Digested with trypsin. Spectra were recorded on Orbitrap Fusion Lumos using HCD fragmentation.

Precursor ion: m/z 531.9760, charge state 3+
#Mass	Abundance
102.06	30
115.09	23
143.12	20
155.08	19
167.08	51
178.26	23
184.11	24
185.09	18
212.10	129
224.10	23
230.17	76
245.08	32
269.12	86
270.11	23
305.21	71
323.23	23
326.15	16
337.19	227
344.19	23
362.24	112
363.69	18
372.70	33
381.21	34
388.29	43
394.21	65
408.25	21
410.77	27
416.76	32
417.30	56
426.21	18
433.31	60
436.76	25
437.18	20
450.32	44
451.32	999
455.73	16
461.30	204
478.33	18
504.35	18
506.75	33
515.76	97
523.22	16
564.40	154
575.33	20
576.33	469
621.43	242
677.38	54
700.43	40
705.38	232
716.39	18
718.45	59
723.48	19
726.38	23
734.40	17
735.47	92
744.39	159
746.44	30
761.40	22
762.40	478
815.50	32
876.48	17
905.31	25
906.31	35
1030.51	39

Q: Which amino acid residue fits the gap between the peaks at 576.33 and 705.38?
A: The residue mass of glutamate (E) is 129.04, which matches the gap of 129.05.

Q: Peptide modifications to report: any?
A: Yes, the following: a TMTpro tag on the N-terminus and a TMTpro tag on K10.

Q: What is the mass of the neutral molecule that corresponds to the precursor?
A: (m/z − 1.00728) × 3 = 1592.906 Da.

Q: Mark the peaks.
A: 102.06 [imm(E)] | 155.08 [internal-GP] | 184.11 [internal-PN-CO] | 212.10 [internal-PN] | 245.08 [internal-DE] | 269.12 [internal-GPN] | 305.21 [tag ion] | 326.15 [internal-GPNG] | 362.24 [b1] | 408.25 [y5-NH3++] | 416.76 [y5++] | 433.31 [a2] | 436.76 [y6-NH3++] | 451.32 [y1] | 461.30 [b2] | 564.40 [y2] | 576.33 [b3] | 621.43 [y3] | 677.38 [a4] | 705.38 [b4] | 718.45 [y4-NH3] | 734.40 [a5] | 735.47 [y4] | 744.39 [b5-H2O] | 762.40 [b5] | 815.50 [y5-NH3] | 1030.51 [b8]

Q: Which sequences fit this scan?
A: (tmtpro)-GVDEGPNGLK(tmtpro) (almost certain)

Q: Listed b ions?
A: b1, b2, b3, b4, b5 and b8.